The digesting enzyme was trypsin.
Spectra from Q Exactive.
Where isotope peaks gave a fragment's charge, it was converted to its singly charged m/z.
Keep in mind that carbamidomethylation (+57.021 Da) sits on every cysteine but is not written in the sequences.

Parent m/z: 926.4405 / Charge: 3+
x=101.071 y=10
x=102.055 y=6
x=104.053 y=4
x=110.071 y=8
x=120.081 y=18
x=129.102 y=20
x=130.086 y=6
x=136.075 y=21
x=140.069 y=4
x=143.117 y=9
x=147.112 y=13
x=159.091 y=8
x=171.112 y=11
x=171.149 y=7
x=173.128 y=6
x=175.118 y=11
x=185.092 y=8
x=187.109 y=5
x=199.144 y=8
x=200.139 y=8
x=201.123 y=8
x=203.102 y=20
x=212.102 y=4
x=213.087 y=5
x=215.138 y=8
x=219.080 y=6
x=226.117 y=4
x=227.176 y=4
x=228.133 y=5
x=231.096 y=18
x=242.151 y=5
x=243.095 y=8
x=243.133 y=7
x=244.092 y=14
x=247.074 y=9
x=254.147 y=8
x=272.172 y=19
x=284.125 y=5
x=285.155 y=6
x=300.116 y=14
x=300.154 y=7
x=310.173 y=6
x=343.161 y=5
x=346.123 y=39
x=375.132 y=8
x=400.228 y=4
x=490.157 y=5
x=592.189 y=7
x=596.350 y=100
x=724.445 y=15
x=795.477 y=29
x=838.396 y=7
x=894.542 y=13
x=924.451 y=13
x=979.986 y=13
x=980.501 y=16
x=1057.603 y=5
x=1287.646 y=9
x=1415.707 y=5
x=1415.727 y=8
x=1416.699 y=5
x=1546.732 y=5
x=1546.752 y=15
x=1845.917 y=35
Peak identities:
- y1, 175.118
- y2, 272.172
- y3, 400.228
- y5, 596.350
- y6, 724.445
- y7, 795.477
- y8, 894.542
- y9, 1057.603
- y11, 1287.646
- y13, 1415.727
- y14, 1546.752
- y15++, 838.396
- y17, 1845.917
- y18++, 979.986
- b2, 231.096
- b3, 346.123
- b5, 592.189
- b2-H2O, 213.087
- a2, 203.102
- internal-LG-CO, 143.117
- internal-LG, 171.112
- internal-AK, 200.139
- internal-LE-CO, 215.138
- internal-DM-CO, 219.080
- internal-QP, 226.117
- internal-QV, 228.133
- internal-LE, 243.133
- internal-DQ, 244.092
- internal-DM, 247.074
- internal-GLE, 300.154
- internal-DQV, 343.161
- internal-MDQ, 375.132
- internal-DMDQ, 490.157
- imm(Q), 101.071
- imm(E), 102.055
- imm(M), 104.053
- imm(Y), 136.075
Assignment: TEDMDQVLGLEMGADDYVAKPVQPR
Estimated confidence: secure, 99%
Molecular formula: C118H189N31O42S2
Share of listed intensity explained: 70%
Bonds covered: 17 of 24
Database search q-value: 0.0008
Residues whose order the peaks leave open: T1-E2, M4-D5, Q6-V7, G9-L10, G13-A14, P21-V22